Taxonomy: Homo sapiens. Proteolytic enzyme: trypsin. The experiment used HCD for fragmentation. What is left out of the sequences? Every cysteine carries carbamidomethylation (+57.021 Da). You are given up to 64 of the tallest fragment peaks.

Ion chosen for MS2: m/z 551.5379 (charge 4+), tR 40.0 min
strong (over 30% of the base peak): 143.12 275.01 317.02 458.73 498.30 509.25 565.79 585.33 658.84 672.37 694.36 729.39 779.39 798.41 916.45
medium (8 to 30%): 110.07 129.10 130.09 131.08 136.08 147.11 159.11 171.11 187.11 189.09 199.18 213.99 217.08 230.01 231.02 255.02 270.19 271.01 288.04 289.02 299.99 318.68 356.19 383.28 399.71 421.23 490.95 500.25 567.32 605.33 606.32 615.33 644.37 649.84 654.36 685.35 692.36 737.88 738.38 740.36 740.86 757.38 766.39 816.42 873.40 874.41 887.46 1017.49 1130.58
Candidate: RLIDSSGSASVLTHSSSGNSLK (confidence 99%)
Mods: none; Molecular formula: C90H155N29O35; Calculated mass: 2202.1240 Da; Precursor mass error: -0.7 ppm; Bonds covered: 16 of 21; Protein match: Oxysterol-binding protein-related protein 9 (OSBPL9, Q96SU4); Residues: 310-331; Residues whose order the peaks leave open: R1-L2, S17-L21
Peak labels: 147.11 y1, 605.33 y6, 692.36 y7, 779.39 y8, 916.45 y9, 458.73 y9(2+), 1017.49 y10, 509.25 y10(2+), 1130.58 y11, 565.79 y11(2+), 615.33 y12(2+), 658.84 y13(2+), 694.36 y14(2+), 737.88 y15(2+), 766.39 y16(2+), 270.19 b2, 383.28 b3, 498.30 b4, 585.33 b5, 672.37 b6, 729.39 b7, 816.42 b8, 887.46 b9, 129.10 y1-H2O, 130.09 y1-NH3, 500.25 y10-H2O(2+), 606.32 y12-H2O(2+), 649.84 y13-H2O(2+), 685.35 y14-H2O(2+), 757.38 y16-H2O(2+), 567.32 b5-H2O, 654.36 b6-H2O, 356.19 b7-H2O(2+), 798.41 b8-H2O, 399.71 b8-H2O(2+), 644.37 a6, 159.11 internal SV-CO, 187.11 internal SV, 110.07 immonium H, 738.38 y15(2+) M+1